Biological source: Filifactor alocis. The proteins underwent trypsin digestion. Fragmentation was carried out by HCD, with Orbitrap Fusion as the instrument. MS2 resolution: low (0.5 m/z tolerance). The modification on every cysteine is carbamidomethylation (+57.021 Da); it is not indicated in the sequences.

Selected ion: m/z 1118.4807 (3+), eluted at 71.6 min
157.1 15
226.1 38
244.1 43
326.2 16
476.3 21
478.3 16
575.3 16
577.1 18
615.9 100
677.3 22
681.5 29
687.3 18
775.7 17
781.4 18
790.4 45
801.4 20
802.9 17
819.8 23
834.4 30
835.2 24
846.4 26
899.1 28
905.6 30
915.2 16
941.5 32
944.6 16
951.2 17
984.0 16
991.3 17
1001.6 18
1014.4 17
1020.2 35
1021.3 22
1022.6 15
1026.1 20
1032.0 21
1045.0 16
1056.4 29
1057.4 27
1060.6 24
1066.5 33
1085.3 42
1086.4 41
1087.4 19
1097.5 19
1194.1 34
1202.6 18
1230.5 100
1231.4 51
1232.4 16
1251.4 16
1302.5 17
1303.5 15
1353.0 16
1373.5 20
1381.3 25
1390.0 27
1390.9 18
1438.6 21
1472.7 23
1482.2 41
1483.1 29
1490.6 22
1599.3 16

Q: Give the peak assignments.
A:
476.3 → y4
575.3 → y5 +V
790.4 → y7 +SK
905.6 → y8 +D
1020.2 → y9 +D
1230.5 → y11 +PI
615.9 → y11^2+
681.5 → y12^2+ +M
819.8 → y14^2+ +YN
941.5 → y17^2+ +AGD
1056.4 → y19^2+ +ET
1194.1 → y21^2+ +FQ
1251.4 → y22^2+ +D
1302.5 → y23^2+ +T
1353.0 → y24^2+ +T
1438.6 → y26^2+ +DG
1482.2 → y27^2+ +S
1599.3 → y29^2+ +SM(+15.99)
1066.5 → y29^3+
157.1 → b2 +GV
244.1 → b3 +S
478.3 → b5 +M(+15.99)S
1472.7 → b14
1390.0 → b26^2+
226.1 → b3-18
834.4 → b9-18
1381.3 → y25^2+ or b26-18^2+
1021.3 → y9 isotope
1231.4 → y11 isotope

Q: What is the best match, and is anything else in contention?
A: GVSM(+15.99)SDGTTDFQETAGDYNMPIDDSKVEEAK, probability 99%

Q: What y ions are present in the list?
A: y4, y5, y7, y8, y9, y11, y12, y14, y17, y19, y21, y22, y23, y24, y26, y27 and y29.